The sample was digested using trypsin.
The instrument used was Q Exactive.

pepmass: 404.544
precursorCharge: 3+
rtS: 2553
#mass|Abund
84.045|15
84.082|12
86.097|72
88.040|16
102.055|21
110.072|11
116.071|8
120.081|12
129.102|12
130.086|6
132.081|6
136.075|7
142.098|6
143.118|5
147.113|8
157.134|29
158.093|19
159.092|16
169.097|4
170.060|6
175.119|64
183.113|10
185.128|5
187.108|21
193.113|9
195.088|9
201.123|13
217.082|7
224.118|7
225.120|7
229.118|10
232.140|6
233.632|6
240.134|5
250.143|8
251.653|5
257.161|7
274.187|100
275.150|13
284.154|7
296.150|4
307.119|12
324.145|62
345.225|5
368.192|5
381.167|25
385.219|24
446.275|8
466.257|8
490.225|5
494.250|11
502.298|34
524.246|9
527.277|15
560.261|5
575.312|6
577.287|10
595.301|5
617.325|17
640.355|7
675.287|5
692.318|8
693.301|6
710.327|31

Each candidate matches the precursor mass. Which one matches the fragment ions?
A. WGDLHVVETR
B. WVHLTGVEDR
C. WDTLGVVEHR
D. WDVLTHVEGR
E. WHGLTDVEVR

E fits best. Matched b and y ions stand at 1 for A, 1 for B, 1 for C, 2 for D and 10 for E.

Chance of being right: 0.99
Ion assignments: y2 274.187, imm. L/I 86.097, y1 175.119, b2 324.145, y4 502.298, b6 710.327, b3 381.167, y3-H2O 385.219, imm. E 102.055, y1-NH3 158.093, y5 617.325, imm. D 88.040, imm. W 159.092, imm. E-H2O 84.045, int. VE-CO 201.123, b4 494.250, imm. H 110.072, int. VE 229.118, b5-H2O 577.287, int. HG 195.088, y3-H2O²⁺ 193.113, b6-H2O 692.318, a4 466.257, y2-NH3 257.161, int. TD 217.082, b5 595.301, y4²⁺ 251.653, a2 296.150